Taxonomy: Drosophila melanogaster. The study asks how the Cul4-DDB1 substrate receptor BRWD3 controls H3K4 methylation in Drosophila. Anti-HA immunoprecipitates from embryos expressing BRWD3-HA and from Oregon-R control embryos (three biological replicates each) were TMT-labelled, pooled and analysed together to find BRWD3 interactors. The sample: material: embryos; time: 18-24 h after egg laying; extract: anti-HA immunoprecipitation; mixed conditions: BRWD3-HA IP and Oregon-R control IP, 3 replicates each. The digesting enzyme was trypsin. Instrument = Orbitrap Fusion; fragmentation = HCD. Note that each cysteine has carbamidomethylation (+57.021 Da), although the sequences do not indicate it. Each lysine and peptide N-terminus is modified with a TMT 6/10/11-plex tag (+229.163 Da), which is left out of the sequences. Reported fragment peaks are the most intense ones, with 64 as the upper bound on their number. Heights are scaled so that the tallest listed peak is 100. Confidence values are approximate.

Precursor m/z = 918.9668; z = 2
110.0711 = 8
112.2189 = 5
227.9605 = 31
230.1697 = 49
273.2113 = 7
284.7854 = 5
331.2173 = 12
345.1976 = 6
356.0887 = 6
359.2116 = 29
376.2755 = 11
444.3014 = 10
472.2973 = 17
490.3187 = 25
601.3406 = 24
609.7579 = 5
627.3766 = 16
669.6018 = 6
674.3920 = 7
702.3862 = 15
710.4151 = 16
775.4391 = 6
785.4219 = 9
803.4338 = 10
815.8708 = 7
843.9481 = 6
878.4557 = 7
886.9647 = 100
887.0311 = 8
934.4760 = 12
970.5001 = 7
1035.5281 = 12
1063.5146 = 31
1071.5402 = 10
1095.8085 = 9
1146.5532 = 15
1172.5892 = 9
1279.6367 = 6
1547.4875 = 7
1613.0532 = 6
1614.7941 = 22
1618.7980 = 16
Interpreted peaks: y1 +K (376.2755); y2 +N (490.3187); y3 +H (627.3766); b1 +E (359.2116); b2 +I (472.2973); b3 +E (601.3406); b4 +T (702.3862); b5 +T (803.4338); b6 +M (934.4760); b7 +E (1063.5146); y4-64 (710.4151); y6-64 (970.5001); y7-64 (1071.5402); y8-64 (1172.5892); b5-18 (785.4219); b8-64 (1146.5532); a1 (331.2173); a2 (444.3014); a4 (674.3920); a5 (775.4391); a7 (1035.5281); parent-64(2+) (886.9647); Imm-H (110.0711); cleaved tag (230.1697)
Likeliest peptide: EIETTMEM(+15.99)HNK (very high)
Modifications: oxidation on M8
Formula: C71[13C]8H131N17[15N]2O26S2
Monoisotopic mass: 1835.9163 Da
Precursor mass error: +1.5 ppm
Measured neutral mass: 1835.919 Da
Order taken from the database: none